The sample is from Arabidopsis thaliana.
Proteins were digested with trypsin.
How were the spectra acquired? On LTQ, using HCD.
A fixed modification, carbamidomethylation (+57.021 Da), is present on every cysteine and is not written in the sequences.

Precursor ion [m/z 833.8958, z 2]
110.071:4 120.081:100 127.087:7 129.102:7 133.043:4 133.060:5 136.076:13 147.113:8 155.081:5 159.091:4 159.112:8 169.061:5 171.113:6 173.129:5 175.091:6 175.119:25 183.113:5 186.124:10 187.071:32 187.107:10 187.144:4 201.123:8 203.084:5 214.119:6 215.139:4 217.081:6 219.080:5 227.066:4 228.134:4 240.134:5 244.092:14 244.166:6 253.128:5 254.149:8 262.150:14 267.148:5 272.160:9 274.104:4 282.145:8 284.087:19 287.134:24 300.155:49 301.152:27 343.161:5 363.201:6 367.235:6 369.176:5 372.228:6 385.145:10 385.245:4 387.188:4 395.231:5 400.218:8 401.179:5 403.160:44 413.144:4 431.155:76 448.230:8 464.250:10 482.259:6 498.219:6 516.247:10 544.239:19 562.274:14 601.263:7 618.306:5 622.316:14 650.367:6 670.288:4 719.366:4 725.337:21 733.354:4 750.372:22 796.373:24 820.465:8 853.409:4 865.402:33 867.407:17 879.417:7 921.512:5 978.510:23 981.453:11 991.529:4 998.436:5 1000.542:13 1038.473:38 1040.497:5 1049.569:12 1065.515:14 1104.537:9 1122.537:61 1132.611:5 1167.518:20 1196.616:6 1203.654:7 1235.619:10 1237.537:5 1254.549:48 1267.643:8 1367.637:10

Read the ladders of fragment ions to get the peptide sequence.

The 2+ precursor ion, m/z 833.8958, has neutral mass 1665.777 Da.

y ladder from the C-terminus, baseline water + proton = 19.018:
y1 175.119: +156.101 = R
y2 262.150: +87.031 = S
y3 448.230: +186.080 = W
y4 562.274: +114.044 = N
y5 725.337: +163.063 = Y
y6 796.373: +71.036 = A
y7 867.407: +71.034 = A
y8 981.453: +114.046 = N
y9 1038.473: +57.020 = G
y10 1167.518: +129.045 = E
y11 1254.549: +87.031 = S
y12 1367.637: +113.088 = L/I
From the final y ion to the full peptide (MH+): 299.15 = perhaps L/I + W (order unknown)

b-ion series, N-terminus onward, starting at 1.007 (a proton):
b 187.071: +186.064 = perhaps W, or A + D, or E + G (order unknown)
b 300.155: +113.084 = L/I

So far the sequence reads <gap 186.064>LLSEGNAAYNWSR, with masses in place of the unread parts. L is written for L/I.

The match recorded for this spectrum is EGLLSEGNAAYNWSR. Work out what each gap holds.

186.064 = EG (calculated 186.064)
Peptide mass: 1665.775 Da (calculated).

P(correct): 0.99
Fragment assignments: 175.119 is y1; 262.150 is y2; 448.230 is y3; 562.274 is y4; 725.337 is y5; 796.373 is y6; 867.407 is y7; 981.453 is y8; 1038.473 is y9; 1167.518 is y10; 1254.549 is y11; 1367.637 is y12; 187.071 is b2; 300.155 is b3; 169.061 is b2-H2O; 282.145 is b3-H2O; 395.231 is b4-H2O; 482.259 is b5-H2O; 853.409 is b9-H2O; 272.160 is a3; 274.104 is int SEG; 387.188 is int LSEG; 136.076 is immonium Y; 159.091 is immonium W